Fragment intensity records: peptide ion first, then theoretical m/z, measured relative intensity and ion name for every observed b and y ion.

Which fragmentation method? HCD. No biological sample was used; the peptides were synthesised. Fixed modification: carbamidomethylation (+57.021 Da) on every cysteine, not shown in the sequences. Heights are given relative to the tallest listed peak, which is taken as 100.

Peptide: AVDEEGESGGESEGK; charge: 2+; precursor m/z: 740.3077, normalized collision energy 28
147.113	4	y1
171.113	36	b2
204.134	19	y2
286.140	34	b3
333.177	5	y3
415.182	21	b4
420.209	20	y4
533.220	3	y11 2+
544.225	18	b5
549.251	4	y5
597.741	3	y12 2+
601.246	5	b6
606.273	11	y6
655.255	12	y13 2+
663.294	32	y7
704.789	5	y14 2+
730.289	9	b7
750.326	68	y8
817.321	6	b8
879.369	18	y9
936.391	100	y10
1060.406	4	b11
1065.433	48	y11
1147.439	2	b12
1194.476	19	y12
1276.481	3	b13
1309.503	59	y13

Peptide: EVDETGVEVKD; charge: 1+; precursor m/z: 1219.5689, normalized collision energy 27
229.118	6	b2
262.140	23	y2
361.208	19	y3
473.188	13	b4
490.251	48	y4
574.235	19	b5
589.319	14	y5
631.257	55	b6
646.341	43	y6
730.325	72	b7
747.388	39	y7
859.368	100	b8
876.431	42	y8
958.436	48	b9
991.458	19	y9
1086.531	7	b10
1090.526	7	y10

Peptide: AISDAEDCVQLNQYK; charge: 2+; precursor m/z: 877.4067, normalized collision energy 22
147.113	20	y1
185.128	41	b2
272.160	9	b3
310.176	35	y2
387.187	22	b4
438.235	26	y3
458.225	32	b5
552.278	83	y4
587.267	21	b6
665.362	61	y5
684.317	16	y11 2+
702.294	19	b7
785.346	83	y13 2+
793.420	100	y6
862.325	16	b8
892.489	44	y7
961.393	28	b9
1052.519	57	y8
1089.452	26	b10
1167.546	90	y9
1202.536	30	b11
1296.589	58	y10
1367.626	30	y11
1482.653	16	y12
1569.685	34	y13
1607.701	13	b14

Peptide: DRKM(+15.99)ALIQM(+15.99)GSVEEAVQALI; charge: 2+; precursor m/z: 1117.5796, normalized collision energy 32
132.102	5	y1
245.186	15	y2
272.135	10	b2
400.230	6	b3
444.282	11	y4
547.266	8	b4
618.303	8	b5
632.313	6	b11 2+
681.847	8	b12 2+
731.387	15	b6
746.368	23	b13 2+
810.890	55	b14 2+
844.471	40	b7
846.408	100	b15 2+
872.472	12	y8
895.942	50	b16 2+
959.972	75	b17 2+
972.530	22	b8
995.490	55	b18 2+
1052.032	17	b19 2+
1263.618	7	b11

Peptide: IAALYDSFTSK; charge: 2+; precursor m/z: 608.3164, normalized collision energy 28
147.113	2	y1
185.128	74	b2
234.145	4	y2
256.166	65	b3
335.193	6	y3
369.250	8	b4
424.195	2	y7 2+
480.737	4	y8 2+
482.261	4	y4
516.256	2	y9 2+
532.313	2	b5
551.774	1	y10 2+
569.293	15	y5
647.340	1	b6
684.320	30	y6
847.383	100	y7
960.467	39	y8
1031.504	85	y9
1102.542	34	y10

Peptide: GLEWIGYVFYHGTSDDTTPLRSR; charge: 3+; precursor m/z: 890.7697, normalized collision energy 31
171.113	40	b2
175.119	7	y1
262.151	2	y2
300.155	37	b3
314.698	1	y5 2+
415.746	6	y7 2+
473.259	7	y8 2+
486.235	30	b4
599.319	8	b5
653.323	8	y12 2+
656.340	4	b6
721.853	14	y13 2+
803.384	13	y14 2+
830.484	14	y7
876.919	22	y15 2+
926.453	17	y16 2+
945.511	10	y8
1007.984	16	y17 2+
1036.495	100	y18 2+
1093.037	37	y19 2+
1186.077	12	y20 2+

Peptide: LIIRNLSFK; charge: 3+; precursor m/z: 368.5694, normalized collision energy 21
147.113	3	y1
227.175	5	b2
248.684	1	b4 2+
294.181	2	y2
381.213	2	y3
382.724	3	y6 2+
439.266	100	y7 2+
494.297	1	y4
495.808	46	y8 2+
608.340	1	y5
610.404	1	b5
810.520	1	b7

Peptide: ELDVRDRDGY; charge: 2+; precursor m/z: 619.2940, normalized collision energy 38
182.081	10	y1
239.103	4	y2
243.134	3	b2
354.130	1	y3
358.161	4	b3
391.183	3	y6 2+
440.717	100	y7 2+
442.733	6	b7 2+
457.229	1	b4
498.231	5	y8 2+
500.246	17	b8 2+
510.231	14	y4
528.757	15	b9 2+
554.773	8	y9 2+
613.330	2	b5
625.258	12	y5
728.357	6	b6
995.454	1	y8

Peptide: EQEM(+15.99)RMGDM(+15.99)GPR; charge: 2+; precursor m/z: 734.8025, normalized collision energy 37
175.119	27	y1
258.108	25	b2
272.172	9	y2
329.193	31	y3
476.229	100	y4
648.277	11	y6
779.317	9	y7
993.376	48	b8

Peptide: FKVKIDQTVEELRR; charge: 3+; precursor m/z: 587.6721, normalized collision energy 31
175.119	9	y1
222.656	2	y3 2+
276.171	20	b2
287.177	1	y4 2+
375.239	11	b3
444.304	1	y3
503.334	1	b4
515.786	14	y8 2+
573.299	10	y9 2+
629.841	26	y10 2+
693.889	54	y11 2+
702.389	2	y5
743.423	100	y12 2+
793.949	3	b13 2+
807.470	4	y13 2+

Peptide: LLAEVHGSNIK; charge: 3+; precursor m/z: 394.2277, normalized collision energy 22
147.113	3	y1
227.175	8	b2
260.197	1	y2
328.180	6	y6 2+
332.195	1	b6 2+
377.714	10	y7 2+
442.235	4	y8 2+
461.272	1	y4
477.754	100	y9 2+
518.293	7	y5
534.296	47	y10 2+
655.352	6	y6
754.421	2	y7
883.463	1	y8
921.479	1	b9

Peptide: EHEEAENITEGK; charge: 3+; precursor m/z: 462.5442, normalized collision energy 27
147.113	5	y1
204.134	32	y2
217.616	3	y4 2+
263.101	2	b4 2+
267.109	12	b2
274.158	4	y5 2+
298.619	2	b5 2+
331.179	2	y6 2+
333.177	21	y3
363.140	3	b6 2+
396.151	9	b3
420.162	3	b7 2+
434.225	100	y4
525.194	24	b4
547.309	24	y5
596.231	41	b5
661.352	25	y6
725.274	23	b6
790.394	1	y7
839.317	38	b7
952.401	1	b8

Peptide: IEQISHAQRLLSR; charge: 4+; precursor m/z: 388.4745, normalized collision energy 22
175.119	1	y1
243.134	13	b2
262.151	1	y2
322.714	1	y5 2+
327.530	4	y8 3+
354.687	1	b6 2+
355.193	2	b9 3+
356.540	7	y9 3+
371.193	2	b3
386.743	3	y6 2+
390.206	1	b7 2+
394.235	10	y10 3+
422.262	14	y7 2+
436.921	39	y11 3+
454.235	1	b8 2+
479.936	100	y12 3+
484.277	1	b4
488.319	1	y4
490.791	12	y8 2+
532.286	1	b9 2+
534.307	37	y9 2+
590.849	25	y10 2+
654.878	1	y11 2+